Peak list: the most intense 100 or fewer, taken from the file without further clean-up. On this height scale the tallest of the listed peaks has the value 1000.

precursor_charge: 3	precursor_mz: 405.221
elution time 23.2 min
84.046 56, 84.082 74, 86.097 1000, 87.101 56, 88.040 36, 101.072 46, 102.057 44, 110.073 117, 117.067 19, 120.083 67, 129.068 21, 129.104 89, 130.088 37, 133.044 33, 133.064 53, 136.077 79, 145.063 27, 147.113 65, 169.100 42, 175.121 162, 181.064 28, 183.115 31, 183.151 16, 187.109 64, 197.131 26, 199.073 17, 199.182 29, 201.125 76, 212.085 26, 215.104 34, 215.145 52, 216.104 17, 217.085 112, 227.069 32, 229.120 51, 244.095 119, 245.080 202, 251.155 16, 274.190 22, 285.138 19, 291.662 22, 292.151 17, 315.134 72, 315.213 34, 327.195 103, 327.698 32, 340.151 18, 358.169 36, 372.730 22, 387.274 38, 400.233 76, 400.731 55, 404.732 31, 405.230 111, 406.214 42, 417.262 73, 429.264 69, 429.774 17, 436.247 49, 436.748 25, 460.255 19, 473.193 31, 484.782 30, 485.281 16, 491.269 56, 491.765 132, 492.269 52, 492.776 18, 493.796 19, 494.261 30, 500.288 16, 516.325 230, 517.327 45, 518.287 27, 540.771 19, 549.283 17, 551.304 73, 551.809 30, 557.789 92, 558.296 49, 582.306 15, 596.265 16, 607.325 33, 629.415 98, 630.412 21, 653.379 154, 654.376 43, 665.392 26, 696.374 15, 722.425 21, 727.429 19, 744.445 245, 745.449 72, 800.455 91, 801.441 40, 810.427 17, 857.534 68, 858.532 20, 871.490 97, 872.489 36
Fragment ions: 84.046: immonium E-H2O, 86.097: immonium L/I, 87.101: immonium L/I isotope, 88.040: immonium D, 101.072: immonium Q, 102.057: immonium E, 110.073: immonium H, 120.083: immonium F, 175.121: y1, 187.109: a2, 215.104: b2, 244.095: int. DQ, 274.190: y2, 285.138: int. FH, 315.134: int. DQA, 327.195: y5++, 327.698: y5++ isotope, 387.274: y3, 436.247: y7++, 436.748: y7++ isotope, 491.269: y8-H2O++, 491.765: y8-NH3++, 492.269: y8-NH3++ isotope, 492.776: y8-NH3++ 2nd isotope, 516.325: y4, 517.327: y4 isotope, 549.283: y9-NH3++, 557.789: y9++, 558.296: y9++ isotope, 607.325: precursor++, 653.379: y5, 800.455: y6, 871.490: y7, 872.489: y7 isotope
Putative peptide: VDQAFHELVR, confident
Formula: C54H84N16O16
Calculated mass: 1212.6251 Da
Matched intensity: 53%
Bonds covered: 9 of 9
From protein: Ras-related protein R-Ras2 (RRAS2, P62070)
Residues: 164-173
Species: Homo sapiens
Observed mass: 1212.641 Da
Cleavage: one end was not made by the enzyme
Order not shown by the fragments: none

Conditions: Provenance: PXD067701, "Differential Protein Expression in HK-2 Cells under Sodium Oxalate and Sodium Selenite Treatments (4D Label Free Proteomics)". Species of origin: Homo sapiens. Sample details: strain: HK-2; material: cells. Protease: trypsin. Acquisition: HCD on Q Exactive.